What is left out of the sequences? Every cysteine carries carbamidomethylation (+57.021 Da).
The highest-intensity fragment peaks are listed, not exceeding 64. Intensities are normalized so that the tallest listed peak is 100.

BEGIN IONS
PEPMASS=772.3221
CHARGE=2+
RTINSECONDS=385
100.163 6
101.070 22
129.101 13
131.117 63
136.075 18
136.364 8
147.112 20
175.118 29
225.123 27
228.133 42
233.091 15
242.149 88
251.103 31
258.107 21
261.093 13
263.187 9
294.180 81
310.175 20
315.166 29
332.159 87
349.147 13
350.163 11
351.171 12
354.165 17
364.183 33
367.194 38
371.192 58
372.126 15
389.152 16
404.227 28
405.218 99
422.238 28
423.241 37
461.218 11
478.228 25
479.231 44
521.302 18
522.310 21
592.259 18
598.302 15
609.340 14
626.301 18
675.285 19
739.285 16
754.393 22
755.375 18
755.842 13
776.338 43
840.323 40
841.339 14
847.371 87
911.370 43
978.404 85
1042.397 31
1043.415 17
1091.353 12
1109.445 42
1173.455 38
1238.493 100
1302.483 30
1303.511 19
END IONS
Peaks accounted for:
175.118	y1 +R
592.259	y4 +CQE
739.285	y5 +M[Oxidation]
840.323	y6 +T
911.370	y7 +A
1042.397	y8 +M
1173.455	y9 +M
1302.483	y10 +E
242.149	b2 +LQ
371.192	b3 +E
675.285	y5-64
776.338	y6-64
847.371	y7-64
1109.445	y9-64
1238.493	y10-64
225.123	b2-17
354.165	b3-17
101.070	Imm-Q
ID: LQEMMATM[Oxidation]CQER (99%)
Mods: oxidation on M8
Mass error: -0.2 ppm
Share of listed intensity explained: 39%
Bond coverage: 8 of 11
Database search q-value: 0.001

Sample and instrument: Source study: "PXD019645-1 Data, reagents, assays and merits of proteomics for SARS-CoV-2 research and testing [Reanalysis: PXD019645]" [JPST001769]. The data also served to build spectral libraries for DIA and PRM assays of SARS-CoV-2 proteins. Protease used: trypsin. MS/MS acquired on Orbitrap Fusion Lumos.